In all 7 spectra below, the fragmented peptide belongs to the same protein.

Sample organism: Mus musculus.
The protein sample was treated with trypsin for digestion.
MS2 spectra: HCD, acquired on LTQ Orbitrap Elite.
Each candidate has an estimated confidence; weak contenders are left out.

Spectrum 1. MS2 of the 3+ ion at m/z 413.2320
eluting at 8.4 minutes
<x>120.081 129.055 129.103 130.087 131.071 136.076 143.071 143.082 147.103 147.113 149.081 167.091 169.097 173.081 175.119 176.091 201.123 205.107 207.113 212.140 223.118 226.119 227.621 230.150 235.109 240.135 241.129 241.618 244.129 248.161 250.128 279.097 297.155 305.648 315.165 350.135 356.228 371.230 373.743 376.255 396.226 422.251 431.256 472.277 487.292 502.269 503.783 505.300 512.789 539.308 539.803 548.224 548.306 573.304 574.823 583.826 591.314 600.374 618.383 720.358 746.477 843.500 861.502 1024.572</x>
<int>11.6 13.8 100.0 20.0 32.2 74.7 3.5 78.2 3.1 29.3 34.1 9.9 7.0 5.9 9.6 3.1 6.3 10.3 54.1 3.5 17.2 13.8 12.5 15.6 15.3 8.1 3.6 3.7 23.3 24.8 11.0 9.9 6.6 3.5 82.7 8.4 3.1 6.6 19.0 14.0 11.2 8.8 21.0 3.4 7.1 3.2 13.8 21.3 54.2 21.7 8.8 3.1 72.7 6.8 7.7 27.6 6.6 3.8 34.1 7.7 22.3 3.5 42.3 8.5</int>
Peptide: AAAYDKLEKTK (confident, 99%)
Assigned peaks:
129.103 y1-H2O
143.082 b2
136.076 imm(Y)
548.306 y9 2+
512.789 y8 2+
207.113 internal AY-CO
861.502 y7
618.383 y5
147.113 y1
583.826 y10 2+
248.161 y2
244.129 internal DK
746.477 y6
505.300 y4
431.256 y7 2+
130.087 y1-NH3
373.743 y6 2+
230.150 y2-H2O
235.109 internal AY
376.255 y3
503.783 y8-H2O 2+
279.097 internal YD
422.251 y7-H2O 2+
1024.572 y8
350.135 internal AYD
574.823 y10-H2O 2+
487.292 y4-H2O
371.230 internal KLE
600.374 y5-H2O
843.500 y7-H2O
472.277 internal LEKT

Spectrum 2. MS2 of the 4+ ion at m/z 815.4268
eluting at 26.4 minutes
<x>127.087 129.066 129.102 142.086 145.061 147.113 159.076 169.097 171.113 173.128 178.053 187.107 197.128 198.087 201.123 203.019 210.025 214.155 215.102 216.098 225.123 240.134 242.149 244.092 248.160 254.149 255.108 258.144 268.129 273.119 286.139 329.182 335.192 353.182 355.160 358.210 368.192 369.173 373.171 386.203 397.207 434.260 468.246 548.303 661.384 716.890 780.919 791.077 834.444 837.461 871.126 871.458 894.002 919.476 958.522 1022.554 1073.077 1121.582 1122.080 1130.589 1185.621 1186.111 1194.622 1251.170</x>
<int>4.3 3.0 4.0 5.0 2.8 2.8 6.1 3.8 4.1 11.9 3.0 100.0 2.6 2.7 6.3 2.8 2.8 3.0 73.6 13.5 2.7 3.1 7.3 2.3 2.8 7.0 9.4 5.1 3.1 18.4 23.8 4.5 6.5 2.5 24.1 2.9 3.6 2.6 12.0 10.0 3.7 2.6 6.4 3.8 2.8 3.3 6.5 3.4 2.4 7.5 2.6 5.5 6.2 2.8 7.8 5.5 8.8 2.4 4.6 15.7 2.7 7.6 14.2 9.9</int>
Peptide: DVASLGSQLQDTQELLQEETRQKLNVSTK (confident, 99%)
Assigned peaks:
187.107 a2
215.102 b2
355.160 b4-H2O
286.139 b3
273.119 internal GSQ
1130.589 y19 2+
1194.622 y20 2+
216.098 internal SQ
373.171 b4
173.128 internal SL-CO
386.203 internal LGSQ
1251.170 y21 2+
255.108 internal GSQ-H2O
1073.077 y18 2+
958.522 y16 2+
1186.111 y20-NH3 2+
837.461 y14 2+
242.149 internal QL
780.919 y13 2+
335.192 y3
468.246 b5-H2O
201.123 internal SL
894.002 y15 2+
159.076 internal AS
1022.554 y17 2+
871.458 b9
258.144 a3
1122.080 y19-NH3 2+
329.182 internal SQL
171.113 internal VA
129.102 y1-H2O
548.303 y5
716.890 y12 2+
268.129 b3-H2O
214.155 internal QL-CO
147.113 y1
248.160 y2
661.384 y6
145.061 internal GS
198.087 internal SQ-H2O
1185.621 y20-H2O 2+
434.260 y4
1121.582 y19-H2O 2+
834.444 y21 3+
244.092 internal QD

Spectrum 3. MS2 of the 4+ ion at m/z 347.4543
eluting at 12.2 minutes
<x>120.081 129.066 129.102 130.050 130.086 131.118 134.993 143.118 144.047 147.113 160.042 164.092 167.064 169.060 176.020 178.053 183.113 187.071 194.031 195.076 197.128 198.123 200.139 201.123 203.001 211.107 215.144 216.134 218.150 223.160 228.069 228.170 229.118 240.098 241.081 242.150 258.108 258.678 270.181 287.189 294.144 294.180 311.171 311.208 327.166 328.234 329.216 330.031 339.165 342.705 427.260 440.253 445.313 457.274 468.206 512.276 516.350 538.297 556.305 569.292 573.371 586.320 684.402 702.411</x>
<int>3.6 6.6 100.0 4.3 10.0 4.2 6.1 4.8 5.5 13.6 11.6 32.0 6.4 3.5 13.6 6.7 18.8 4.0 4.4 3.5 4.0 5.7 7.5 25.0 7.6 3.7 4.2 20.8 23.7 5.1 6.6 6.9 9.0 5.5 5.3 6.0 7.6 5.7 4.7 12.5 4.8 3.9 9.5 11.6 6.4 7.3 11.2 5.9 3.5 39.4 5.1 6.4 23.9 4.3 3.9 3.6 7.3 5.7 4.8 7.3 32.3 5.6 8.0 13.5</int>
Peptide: SKLQEVEGAVKAK (confident, 99%)
Assigned peaks:
129.102 y1-H2O
342.705 y7-H2O 2+
573.371 y6
201.123 y2-NH3
445.313 y4
218.150 y2
216.134 b2
147.113 y1
702.411 y7
287.189 y6 2+
311.208 b3-H2O
329.216 b3
130.086 y1-NH3
229.118 internal EV
684.402 y7-H2O
258.108 internal QE
200.139 y2-H2O
569.292 b5-NH3
516.350 y5
328.234 y3-H2O
228.170 internal VK
129.066 internal GA
440.253 b4-NH3
242.150 internal LQ
198.123 b2-H2O
258.678 y5 2+
586.320 b5
240.098 internal QE-H2O
223.160 y4 2+
457.274 b4
187.071 internal EG
211.107 internal EV-H2O
512.276 b10-H2O 2+
169.060 internal EG-H2O

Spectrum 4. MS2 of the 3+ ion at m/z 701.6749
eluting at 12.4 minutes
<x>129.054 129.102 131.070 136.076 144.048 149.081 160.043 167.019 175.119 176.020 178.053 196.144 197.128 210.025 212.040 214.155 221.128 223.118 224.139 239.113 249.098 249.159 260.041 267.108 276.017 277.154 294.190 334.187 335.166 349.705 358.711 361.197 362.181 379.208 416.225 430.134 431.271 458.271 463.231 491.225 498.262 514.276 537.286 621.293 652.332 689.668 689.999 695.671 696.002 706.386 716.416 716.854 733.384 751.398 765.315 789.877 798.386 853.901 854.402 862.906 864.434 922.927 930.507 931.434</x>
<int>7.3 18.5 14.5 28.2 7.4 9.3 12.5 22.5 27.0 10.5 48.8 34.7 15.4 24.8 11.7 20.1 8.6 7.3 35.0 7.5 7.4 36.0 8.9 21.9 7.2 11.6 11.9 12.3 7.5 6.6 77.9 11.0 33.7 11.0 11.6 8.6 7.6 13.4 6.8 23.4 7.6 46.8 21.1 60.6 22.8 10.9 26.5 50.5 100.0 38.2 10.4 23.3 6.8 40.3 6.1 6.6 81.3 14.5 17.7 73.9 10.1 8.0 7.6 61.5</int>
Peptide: QLHEYETELEDERKQR (confident, 99%)
Assigned peaks:
696.002 p-NH3 3+
798.386 y12 2+
358.711 y5 2+
862.906 y13 2+
931.434 y14 2+
621.293 y14 3+
695.671 p-H2O 3+
224.139 b2-H2O
362.181 b3-NH3
136.076 imm(Y)
175.119 y1
491.225 b4-NH3
716.854 y11 2+
652.332 y10 2+
267.108 internal HE
537.286 y8 2+
214.155 a2
854.402 y13-H2O 2+ isotope
853.901 y13-H2O 2+
294.190 y4 2+
416.225 y6 2+
379.208 b3
361.197 b3-H2O
716.416 y5
922.927 y14-NH3 2+
431.271 y3
239.113 internal HE-CO
249.098 internal HE-H2O
349.705 y5-H2O 2+
789.877 y12-NH3 2+

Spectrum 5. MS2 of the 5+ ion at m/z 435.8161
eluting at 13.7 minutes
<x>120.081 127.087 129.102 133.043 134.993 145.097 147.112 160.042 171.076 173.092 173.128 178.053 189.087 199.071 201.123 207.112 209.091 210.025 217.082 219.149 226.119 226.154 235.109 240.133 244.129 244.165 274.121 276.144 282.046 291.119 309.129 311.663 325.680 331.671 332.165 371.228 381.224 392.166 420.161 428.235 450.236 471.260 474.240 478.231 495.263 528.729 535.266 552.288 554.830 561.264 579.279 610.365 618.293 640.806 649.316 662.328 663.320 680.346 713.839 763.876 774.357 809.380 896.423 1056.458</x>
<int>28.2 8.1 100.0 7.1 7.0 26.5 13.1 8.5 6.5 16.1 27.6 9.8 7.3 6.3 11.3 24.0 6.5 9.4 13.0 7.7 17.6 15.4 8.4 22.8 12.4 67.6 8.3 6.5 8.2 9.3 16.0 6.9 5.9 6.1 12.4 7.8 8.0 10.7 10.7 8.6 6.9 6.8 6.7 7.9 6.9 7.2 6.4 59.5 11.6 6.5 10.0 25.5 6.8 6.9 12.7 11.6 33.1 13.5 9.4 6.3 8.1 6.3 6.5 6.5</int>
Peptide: ATDKSFVEKLC[Carbamidomethyl]SEQGNHPK (confident, 99%)
Assigned peaks:
129.102 y1-H2O
244.165 y2
552.288 y5
663.320 y6-NH3
120.081 imm(F)
145.097 a2
173.092 b2
309.129 internal GNH
226.154 y2-H2O
680.346 y6
147.112 y1
649.316 y11 2+
332.165 y6-NH3 2+
713.839 y12 2+
381.224 y3
478.231 internal DKSF
371.228 internal EKL
528.729 y9 2+
133.043 imm(C(cam))
495.263 y4
640.806 y11-NH3 2+
1056.458 y9
896.423 y8
535.266 y5-NH3

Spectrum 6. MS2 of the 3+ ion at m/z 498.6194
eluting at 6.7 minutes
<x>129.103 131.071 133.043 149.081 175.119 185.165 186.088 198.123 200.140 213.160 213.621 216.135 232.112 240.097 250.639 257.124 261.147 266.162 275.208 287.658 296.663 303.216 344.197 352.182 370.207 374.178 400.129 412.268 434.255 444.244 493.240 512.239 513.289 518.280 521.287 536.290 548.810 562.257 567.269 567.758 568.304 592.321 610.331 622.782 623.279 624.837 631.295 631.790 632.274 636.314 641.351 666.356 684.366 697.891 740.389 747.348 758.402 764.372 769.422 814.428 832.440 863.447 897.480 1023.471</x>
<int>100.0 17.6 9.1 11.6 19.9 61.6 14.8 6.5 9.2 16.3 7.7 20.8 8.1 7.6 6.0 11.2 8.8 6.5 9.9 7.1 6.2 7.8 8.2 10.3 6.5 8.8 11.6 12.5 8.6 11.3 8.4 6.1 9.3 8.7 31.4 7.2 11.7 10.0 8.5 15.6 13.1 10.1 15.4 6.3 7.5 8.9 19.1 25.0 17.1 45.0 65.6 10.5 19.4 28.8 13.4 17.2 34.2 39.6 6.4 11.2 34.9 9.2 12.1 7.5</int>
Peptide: VLGQAKQEVEHKK (confident, 99%)
Assigned peaks:
129.103 y1-H2O
641.351 y11 2+
185.165 a2
697.891 y12 2+
213.160 b2
610.331 b11 2+
412.268 y3
897.480 y7
548.810 y9 2+
257.124 internal GQA
275.208 y2
513.289 y8 2+
198.123 y3-NH3 2+
370.207 internal LGQA
769.422 y6
Another precursor seems to contribute: SKQQC[Carbamidomethyl]VQDSMKR, charge 3, m/z 498.91; its peaks: y1 175.119, b2 216.135, y2 303.216, b3 344.197, y3 434.255, y4 521.287, y5 636.314, y6 764.372, y7 863.447, y8 1023.471

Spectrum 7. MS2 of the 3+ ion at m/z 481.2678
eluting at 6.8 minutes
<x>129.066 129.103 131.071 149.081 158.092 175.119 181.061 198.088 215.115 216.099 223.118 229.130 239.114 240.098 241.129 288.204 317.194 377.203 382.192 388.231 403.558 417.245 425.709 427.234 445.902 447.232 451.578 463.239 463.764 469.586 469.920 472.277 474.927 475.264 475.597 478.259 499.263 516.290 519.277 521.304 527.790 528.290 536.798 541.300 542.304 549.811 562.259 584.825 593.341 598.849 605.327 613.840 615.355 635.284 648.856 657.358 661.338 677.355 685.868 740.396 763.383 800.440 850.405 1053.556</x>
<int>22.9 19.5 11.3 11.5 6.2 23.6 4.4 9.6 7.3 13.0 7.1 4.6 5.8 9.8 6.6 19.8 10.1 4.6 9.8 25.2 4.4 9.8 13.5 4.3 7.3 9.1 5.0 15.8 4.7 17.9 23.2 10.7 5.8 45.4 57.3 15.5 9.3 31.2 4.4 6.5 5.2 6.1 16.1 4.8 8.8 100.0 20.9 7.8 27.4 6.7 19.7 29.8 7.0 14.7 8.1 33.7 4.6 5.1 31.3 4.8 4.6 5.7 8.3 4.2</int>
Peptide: QQLERQNKELR (confident, 99%)
Assigned peaks:
475.597 p-NH3 3+
475.264 p-H2O 3+
593.341 y9 2+
175.119 y1
288.204 y2
536.798 y8 2+
472.277 y7 2+
240.098 b2-NH3
417.245 y3
648.856 y10-NH3 2+
584.825 y9-NH3 2+
158.092 y1-NH3
528.290 y8-H2O 2+ isotope
239.114 b2-H2O
527.790 y8-H2O 2+
463.764 y7-NH3 2+
229.130 a2

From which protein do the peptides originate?
Myosin-11 (Myh11, O08638).